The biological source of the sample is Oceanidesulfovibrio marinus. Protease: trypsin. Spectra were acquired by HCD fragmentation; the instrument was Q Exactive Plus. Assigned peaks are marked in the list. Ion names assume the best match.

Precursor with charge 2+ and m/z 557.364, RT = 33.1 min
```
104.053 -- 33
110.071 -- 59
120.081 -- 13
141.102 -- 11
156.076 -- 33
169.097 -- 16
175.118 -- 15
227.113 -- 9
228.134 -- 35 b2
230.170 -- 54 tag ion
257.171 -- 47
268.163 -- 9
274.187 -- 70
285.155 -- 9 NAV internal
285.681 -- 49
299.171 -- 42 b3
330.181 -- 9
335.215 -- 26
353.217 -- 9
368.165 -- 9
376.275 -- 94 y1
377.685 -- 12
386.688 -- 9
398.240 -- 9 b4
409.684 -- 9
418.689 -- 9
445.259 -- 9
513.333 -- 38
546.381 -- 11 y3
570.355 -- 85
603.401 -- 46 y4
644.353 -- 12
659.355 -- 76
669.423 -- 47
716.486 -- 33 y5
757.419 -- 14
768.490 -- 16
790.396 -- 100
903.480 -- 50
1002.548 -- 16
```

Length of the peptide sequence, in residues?
9 residues long.

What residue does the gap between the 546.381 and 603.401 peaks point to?
The observed gap, 57.020, agrees with the residue mass of glycine (G), 57.021.

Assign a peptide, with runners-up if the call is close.
#1 LNAVLGGIK[TMT6plex] (0.99)

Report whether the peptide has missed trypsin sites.
None were missed.

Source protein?
Small ribosomal subunit protein uS2 (rpsB, A0A6P1ZKW0), residues 144 to 152.

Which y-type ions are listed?
y1, y3, y4 and y5.